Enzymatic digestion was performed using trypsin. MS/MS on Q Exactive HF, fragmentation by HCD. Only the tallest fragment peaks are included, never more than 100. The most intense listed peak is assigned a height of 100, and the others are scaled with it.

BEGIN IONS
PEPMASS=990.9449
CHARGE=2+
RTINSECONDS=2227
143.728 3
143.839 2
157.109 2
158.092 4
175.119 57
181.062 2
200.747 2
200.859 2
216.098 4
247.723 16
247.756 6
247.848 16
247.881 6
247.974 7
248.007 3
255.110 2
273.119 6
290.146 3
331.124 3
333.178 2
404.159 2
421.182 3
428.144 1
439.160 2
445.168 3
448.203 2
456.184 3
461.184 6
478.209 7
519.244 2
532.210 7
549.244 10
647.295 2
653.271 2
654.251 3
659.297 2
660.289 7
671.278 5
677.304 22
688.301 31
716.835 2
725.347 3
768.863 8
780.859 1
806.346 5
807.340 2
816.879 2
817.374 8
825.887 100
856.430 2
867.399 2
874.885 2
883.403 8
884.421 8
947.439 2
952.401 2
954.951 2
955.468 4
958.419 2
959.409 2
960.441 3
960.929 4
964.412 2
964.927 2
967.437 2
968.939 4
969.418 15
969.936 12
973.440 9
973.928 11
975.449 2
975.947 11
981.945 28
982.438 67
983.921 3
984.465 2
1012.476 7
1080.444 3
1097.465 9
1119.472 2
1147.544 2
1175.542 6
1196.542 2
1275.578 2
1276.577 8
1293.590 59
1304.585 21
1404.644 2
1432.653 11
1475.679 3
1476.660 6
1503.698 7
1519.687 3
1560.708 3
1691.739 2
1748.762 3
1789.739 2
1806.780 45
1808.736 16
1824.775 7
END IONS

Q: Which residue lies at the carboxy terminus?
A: That is arginine (R).

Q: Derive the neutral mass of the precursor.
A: 1979.875 Da, calculated as (m/z − 1.00728) × 2.

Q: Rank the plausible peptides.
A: SQDNSRPVQYEQAGMDR [99%]

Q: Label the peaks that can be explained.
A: 825.887 y14(2+); 982.438 parent-NH3(2+); 1293.590 y11; 175.119 y1; 1806.780 b16; 688.301 b6; 981.945 parent-H2O(2+); 677.304 y6; 1304.585 b11; 969.418 y8; 1432.653 b12; 549.244 y5; 1097.465 y9; 884.421 b8; 1276.577 y11-NH3; 883.403 y15(2+); 768.863 y13(2+); 817.374 y14-NH3(2+); 478.209 y4; 1012.476 b9; 1503.698 b13; 273.119 y2-NH3; 1175.542 b10; 461.184 y4-NH3; 806.346 y7; 671.278 b6-NH3; 216.098 b2; 158.092 y1-NH3; 331.124 b3; 1080.444 y9-NH3; 1519.687 y13-NH3; 290.146 y2; 421.182 y3; 445.168 b4; 725.347 y12(2+); 1475.679 a13; 1560.708 b14; 1748.762 y15-NH3; 1691.739 b15; 856.430 a8; 816.879 y14-H2O(2+); 716.835 b12(2+); 1275.578 y11-H2O; 874.885 y15-NH3(2+); 659.297 y6-H2O; 867.399 b8-NH3; 1147.544 a10; 404.159 y3-NH3; 1404.644 a12; 1196.542 y10; 947.439 y16(2+); 1789.739 b16-NH3; 647.295 y11(2+); 157.109 y1-H2O; 780.859 b14(2+); 428.144 b4-NH3

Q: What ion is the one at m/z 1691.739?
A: The peak at m/z 1691.739 is b15: the first 15 residues (SQDNSRPVQYEQAGM), charge 1+.

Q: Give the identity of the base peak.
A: Assignment for m/z 825.887: y14(2+), i.e. the last 14 residues (NSRPVQYEQAGMDR), charge 2+.

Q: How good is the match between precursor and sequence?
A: Calculation gives m/z 990.9451, hence an error of -0.2 ppm.